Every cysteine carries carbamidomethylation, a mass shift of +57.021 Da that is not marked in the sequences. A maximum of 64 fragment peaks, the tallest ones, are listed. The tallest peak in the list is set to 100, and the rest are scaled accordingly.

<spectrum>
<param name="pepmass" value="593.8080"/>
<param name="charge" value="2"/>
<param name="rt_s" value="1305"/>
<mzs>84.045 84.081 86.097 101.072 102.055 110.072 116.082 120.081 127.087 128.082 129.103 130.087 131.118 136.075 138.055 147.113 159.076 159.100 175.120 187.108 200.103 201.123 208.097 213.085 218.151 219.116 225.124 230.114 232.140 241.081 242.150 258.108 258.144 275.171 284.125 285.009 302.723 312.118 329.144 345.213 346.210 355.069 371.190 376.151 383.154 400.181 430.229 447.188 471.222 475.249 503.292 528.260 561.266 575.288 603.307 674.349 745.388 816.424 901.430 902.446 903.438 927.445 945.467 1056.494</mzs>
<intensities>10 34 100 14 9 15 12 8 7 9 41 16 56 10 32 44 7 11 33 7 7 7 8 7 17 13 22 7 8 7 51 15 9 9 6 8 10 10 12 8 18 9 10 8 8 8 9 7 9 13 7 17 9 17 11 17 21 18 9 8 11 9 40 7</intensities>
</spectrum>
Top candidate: LQEAAAQEAQK (confidence 0.99)
Modifications: none
Calculated mass: 1185.5990 Da
Backbone bonds with an ion: 9 of 10
Observed mass: 1185.601 Da
Order not fixed by the main ion series: L1-Q2
Peak annotations: 86.097 [Imm-L/I]; 242.150 [b2]; 147.113 [y1]; 129.103 [y1-18]; 945.467 [y9]; 84.081 [Imm-K-17]; 225.124 [b2-17]; 745.388 [y7]; 346.210 [y3]; 816.424 [y8]; 674.349 [y6]; 528.260 [y10-18^2]; 130.087 [y1-17]; 258.108 [internal-QE]; 101.072 [Imm-Q]; 475.249 [y4]; 329.144 [internal-QEA]; 603.307 [y5]; 84.045 [Imm-E-18]; 371.190 [b3]; 258.144 [y2-17]; 275.171 [y2]; 102.055 [Imm-E]; 927.445 [y9-18]; 400.181 [internal-QEAA]; 1056.494 [y10-17]; 230.114 [internal-QE-28]; 200.103 [internal-AQ]

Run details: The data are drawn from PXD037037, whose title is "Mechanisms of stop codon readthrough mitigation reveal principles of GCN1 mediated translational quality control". The study covers Caenorhabditis elegans and Homo sapiens. Protease: trypsin. Data were collected with HCD fragmentation on Q Exactive HF.